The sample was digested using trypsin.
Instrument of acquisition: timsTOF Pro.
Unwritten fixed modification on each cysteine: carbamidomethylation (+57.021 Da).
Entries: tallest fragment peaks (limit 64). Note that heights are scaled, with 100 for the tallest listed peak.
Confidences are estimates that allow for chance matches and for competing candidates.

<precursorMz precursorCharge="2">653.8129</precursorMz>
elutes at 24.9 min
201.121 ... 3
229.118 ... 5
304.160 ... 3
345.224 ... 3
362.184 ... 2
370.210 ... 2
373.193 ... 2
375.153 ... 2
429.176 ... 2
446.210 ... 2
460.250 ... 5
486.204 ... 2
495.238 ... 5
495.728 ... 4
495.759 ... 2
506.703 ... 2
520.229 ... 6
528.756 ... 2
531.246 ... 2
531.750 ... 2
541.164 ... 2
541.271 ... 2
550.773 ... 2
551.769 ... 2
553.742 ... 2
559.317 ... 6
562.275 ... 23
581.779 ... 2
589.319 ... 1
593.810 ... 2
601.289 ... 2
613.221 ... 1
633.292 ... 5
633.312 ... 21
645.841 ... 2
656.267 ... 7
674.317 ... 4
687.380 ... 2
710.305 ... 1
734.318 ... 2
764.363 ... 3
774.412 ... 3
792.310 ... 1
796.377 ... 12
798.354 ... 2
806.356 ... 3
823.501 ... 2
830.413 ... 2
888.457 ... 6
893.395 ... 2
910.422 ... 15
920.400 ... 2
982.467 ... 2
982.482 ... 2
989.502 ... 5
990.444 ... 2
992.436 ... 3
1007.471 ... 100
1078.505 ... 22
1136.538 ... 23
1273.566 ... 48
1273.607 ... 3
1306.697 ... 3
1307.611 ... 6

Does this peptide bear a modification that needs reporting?
No, none.

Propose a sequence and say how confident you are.
DLAPNYAGCAVR (99%)

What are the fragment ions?
345.22 y3+; 562.28 y5+; 633.31 y6+; 796.38 y7+; 910.42 y8+; 1007.47 y9+; 1078.51 y10+; 229.12 b2+; 674.32 b6+; 893.40 y8-NH3+; 990.44 y9-NH3+; 495.73 y9-NH3++; 531.25 y10-NH3++; 201.12 a2+; 531.75 y10-NH3++ M+1